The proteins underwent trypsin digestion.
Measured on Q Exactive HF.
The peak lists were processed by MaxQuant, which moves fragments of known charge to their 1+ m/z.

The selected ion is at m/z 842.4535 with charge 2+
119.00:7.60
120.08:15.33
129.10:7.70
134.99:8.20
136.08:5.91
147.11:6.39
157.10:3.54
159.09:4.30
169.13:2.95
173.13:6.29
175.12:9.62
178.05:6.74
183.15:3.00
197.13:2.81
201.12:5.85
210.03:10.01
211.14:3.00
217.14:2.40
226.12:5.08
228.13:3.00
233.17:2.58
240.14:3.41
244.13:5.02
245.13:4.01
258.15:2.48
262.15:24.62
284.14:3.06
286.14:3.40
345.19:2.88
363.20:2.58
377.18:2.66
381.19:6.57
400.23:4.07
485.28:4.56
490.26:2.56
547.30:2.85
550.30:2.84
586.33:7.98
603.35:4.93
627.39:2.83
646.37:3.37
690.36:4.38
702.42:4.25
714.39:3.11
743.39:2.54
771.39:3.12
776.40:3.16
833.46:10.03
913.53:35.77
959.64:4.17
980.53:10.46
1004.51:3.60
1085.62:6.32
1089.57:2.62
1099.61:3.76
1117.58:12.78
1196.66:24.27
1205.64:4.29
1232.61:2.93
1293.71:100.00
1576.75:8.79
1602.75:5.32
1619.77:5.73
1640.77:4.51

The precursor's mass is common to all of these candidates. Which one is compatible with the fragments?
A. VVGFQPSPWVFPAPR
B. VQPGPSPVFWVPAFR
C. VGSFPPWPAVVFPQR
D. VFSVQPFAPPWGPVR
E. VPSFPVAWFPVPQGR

Best fit: C
Matched b and y fragment ions: 2 for A, 3 for B, 12 for C, 1 for D and 2 for E.

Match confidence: very strong
Marked peaks:
imm(F): 120.08
a2: 129.10
b2: 157.10
imm(W): 159.09
y1: 175.12
int. FP-CO: 217.14
b3-H2O: 226.12
b3: 244.13
int. FP: 245.13
int. PW: 284.14
int. PPW: 381.19
y3: 400.23
y4: 547.30
y9^2: 550.30
y5: 646.37
a7: 743.39
b7: 771.39
parent-H2O^2: 833.46
y8: 913.53
y9: 1099.61
y10: 1196.66
y11: 1293.71